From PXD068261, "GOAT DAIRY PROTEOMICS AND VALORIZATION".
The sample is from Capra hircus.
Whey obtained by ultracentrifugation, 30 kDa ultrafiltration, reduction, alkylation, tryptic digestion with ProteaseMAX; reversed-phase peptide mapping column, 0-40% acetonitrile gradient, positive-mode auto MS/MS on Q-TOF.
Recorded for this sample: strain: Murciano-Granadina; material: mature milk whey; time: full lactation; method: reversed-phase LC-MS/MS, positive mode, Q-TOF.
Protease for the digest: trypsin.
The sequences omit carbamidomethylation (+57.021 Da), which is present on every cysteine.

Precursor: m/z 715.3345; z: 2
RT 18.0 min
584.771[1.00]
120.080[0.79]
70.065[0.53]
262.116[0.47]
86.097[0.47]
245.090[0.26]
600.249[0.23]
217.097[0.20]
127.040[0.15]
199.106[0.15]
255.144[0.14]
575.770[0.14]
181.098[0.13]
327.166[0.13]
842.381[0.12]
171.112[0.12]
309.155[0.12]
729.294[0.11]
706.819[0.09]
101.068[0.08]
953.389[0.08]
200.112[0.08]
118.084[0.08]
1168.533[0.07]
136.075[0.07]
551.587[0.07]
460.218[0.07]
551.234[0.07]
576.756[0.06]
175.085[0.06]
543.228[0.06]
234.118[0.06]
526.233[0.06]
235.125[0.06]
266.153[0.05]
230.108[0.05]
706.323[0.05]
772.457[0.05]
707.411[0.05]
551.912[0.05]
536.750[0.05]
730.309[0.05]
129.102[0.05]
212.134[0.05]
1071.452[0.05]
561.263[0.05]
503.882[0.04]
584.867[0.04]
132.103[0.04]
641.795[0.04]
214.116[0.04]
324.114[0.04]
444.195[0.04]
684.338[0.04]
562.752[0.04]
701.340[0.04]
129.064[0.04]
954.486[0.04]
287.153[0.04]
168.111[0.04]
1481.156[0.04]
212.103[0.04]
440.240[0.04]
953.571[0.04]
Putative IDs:
1) FNPTQLEGQCHV [0.99]
Molecular formula: C61H92N18O20S
Monoisotopic mass: 1428.6456 Da
Precursor error: +6.2 ppm
Protein: Beta-lactoglobulin (LGB, P02756)
Taxon: Capra hircus
Specificity: one end was not made by the enzyme
Order taken from the database: P3-T4, Q9-C10
Matched peaks: {"imm. P": 70.065, "imm. L/I": 86.097, "y1": 118.084, "imm. F": 120.080, "PT-CO internal": 171.112, "PT-H2O internal": 181.098, "PT internal": 199.106, "NP internal": 212.103, "a2": 234.118, "b2-NH3": 245.090, "y2": 255.144, "b2": 262.116, "PTQ-H2O internal": 309.155, "PTQ internal": 327.166, "b4": 460.218, "y4": 543.228, "y10-H2O^2": 575.770, "y10^2": 584.771, "y5": 600.249, "y11^2": 641.795, "b6-NH3": 684.338, "p-H2O^2": 706.323, "p-NH3^2": 706.819, "y6": 729.294, "y7": 842.381, "y10": 1168.533}